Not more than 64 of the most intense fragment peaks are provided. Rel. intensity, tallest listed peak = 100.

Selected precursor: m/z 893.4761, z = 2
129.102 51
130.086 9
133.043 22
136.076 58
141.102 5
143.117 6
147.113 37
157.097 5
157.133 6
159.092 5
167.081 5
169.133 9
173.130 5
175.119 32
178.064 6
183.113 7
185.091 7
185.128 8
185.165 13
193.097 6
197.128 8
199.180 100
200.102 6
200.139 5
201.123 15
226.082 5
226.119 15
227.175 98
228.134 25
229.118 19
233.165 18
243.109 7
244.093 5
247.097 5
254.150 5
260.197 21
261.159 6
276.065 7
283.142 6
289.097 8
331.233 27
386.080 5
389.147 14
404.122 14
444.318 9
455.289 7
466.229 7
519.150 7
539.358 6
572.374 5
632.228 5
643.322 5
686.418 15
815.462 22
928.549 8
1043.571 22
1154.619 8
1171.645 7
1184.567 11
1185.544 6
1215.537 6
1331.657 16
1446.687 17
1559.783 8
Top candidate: LLLDC(+57.02)QDIENQLAIK
Conf.: near certain
Monoisotopic mass: 1784.9342 Da | Precursor error: +1.9 ppm | Intensity explained: 64% | Observed mass: 1784.938 Da
Peak annotations: y1-H2O+ (129.102) | y1-NH3+ (130.086) | imm. C(cam) (133.043) | y1+ (147.113) | LA-CO internal (157.133) | LA internal (185.128) | a2+ (199.180) | LD-CO internal (201.123) | b2+ (227.175) | LD internal (229.118) | NQ internal (243.109) | QD internal (244.093) | y2+ (260.197) | DC(+57.02) internal (276.065) | C(+57.02)Q internal (289.097) | y3+ (331.233) | LDC(+57.02) internal (389.147) | DC(+57.02)Q internal (404.122) | y4+ (444.318) | b4+ (455.289) | DC(+57.02)QD internal (519.150) | y5+ (572.374) | y6+ (686.418) | y7+ (815.462) | y8+ (928.549) | y9+ (1043.571) | y11+ (1331.657) | y12+ (1446.687) | y13+ (1559.783)

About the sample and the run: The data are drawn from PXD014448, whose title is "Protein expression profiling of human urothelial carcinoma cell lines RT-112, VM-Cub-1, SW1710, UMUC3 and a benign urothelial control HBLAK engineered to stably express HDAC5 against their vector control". Sample source (organism): Homo sapiens. Sample details: strain: SW1710; material: cultured cells; genotype: empty vector control; health: urothelial carcinoma; medium: DMEM GlutaMAX with 10% fetal calf serum. Proteolytic enzyme: trypsin. Instrument: Q Exactive, HCD.